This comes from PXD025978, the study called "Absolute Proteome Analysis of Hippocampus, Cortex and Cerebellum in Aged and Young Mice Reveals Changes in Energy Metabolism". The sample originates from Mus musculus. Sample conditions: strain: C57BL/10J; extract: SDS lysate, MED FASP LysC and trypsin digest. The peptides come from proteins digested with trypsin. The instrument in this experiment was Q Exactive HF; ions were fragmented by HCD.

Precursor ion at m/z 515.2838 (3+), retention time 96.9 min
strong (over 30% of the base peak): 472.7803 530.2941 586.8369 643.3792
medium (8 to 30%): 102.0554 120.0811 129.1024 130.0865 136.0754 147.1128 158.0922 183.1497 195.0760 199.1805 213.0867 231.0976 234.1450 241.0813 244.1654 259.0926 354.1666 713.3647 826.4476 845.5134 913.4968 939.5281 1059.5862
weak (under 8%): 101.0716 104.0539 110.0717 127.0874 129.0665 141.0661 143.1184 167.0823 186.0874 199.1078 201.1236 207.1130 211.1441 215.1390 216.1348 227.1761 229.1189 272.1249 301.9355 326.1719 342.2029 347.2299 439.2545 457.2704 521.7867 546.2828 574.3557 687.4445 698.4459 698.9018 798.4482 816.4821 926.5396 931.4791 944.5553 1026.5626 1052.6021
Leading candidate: EELIDAIRQELSK (prob. 0.99)
Mods: none
Elemental formula: C66H114N18O24
Calculated mass: 1542.8253 Da
Precursor error: +2.7 ppm
Share of listed intensity explained: 66%
Protein's organism: Mus musculus
Neutral mass: 1542.830 Da
Matched peaks: y1 +K = 147.1128, y2 +S = 234.1450, y3 +L = 347.2299, y8 = 944.5553, y8++ = 472.7803, y9 +D = 1059.5862, y9++ = 530.2941, y10++ +I = 586.8369, y11++ +L = 643.3792, b2 +EE = 259.0926, y1-H2O = 129.1024, y1-NH3 = 130.0865, y2-H2O = 216.1348, y8-H2O = 926.5396, y9-NH3++ = 521.7867, y12-H2O++ = 698.9018, b2-H2O = 241.0813, b3-H2O = 354.1666, a1 = 102.0554, a2 = 231.0976, int(LI-CO) = 199.1805, int(LS) = 201.1236, int(LI) = 227.1761, int(ID) = 229.1189, int(LID) = 342.2029, imm(Q) = 101.0716